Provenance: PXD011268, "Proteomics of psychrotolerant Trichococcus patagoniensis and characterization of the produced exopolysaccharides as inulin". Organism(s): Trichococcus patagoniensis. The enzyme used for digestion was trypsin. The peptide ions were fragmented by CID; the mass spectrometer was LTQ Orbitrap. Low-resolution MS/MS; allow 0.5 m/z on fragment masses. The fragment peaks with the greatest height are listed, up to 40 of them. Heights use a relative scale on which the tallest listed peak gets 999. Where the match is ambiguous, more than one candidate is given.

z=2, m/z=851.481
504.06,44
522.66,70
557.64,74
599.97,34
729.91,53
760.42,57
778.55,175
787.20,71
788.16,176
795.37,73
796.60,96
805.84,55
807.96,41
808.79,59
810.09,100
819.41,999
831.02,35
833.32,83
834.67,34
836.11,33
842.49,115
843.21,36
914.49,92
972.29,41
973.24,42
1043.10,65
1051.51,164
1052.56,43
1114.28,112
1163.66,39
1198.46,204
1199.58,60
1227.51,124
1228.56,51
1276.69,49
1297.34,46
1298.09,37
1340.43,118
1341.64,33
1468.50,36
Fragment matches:
| m/z | ion |
|---|---|
| 914.49 | y9 |
| 1051.51 | y10 +H |
| 1198.46 | y11 +F |
| 599.97 | y11^2 |
| 504.06 | b5 |
| 788.16 | b7 +FH |
| 972.29 | b9 +AL |
| 1114.28 | b11 +AA |
| 1227.51 | b12 +I |
| 1340.43 | b13 +L |
| 1468.50 | b14 +K |
| 842.49 | prec-18^2 |
| 1052.56 | y10 13C |
| 1199.58 | y11 13C |
| 1228.56 | b12 13C |
Best match: M(+15.99)GAEVFHALAAILKSK
Reliability: 0.99
Modified residues: oxidation on M1; Chemical formula: C77H128N20O21S; Theoretical neutral mass: 1700.9284 Da; Share of listed intensity explained: 37%; Backbone bonds with an ion: 8 of 15; Source protein: Enolase (eno, A0A2T5IN80); Protein's organism: Trichococcus patagoniensis; Measured neutral mass: 1700.947 Da; Order taken from the database: M1-V5, A8-L9, S15-K16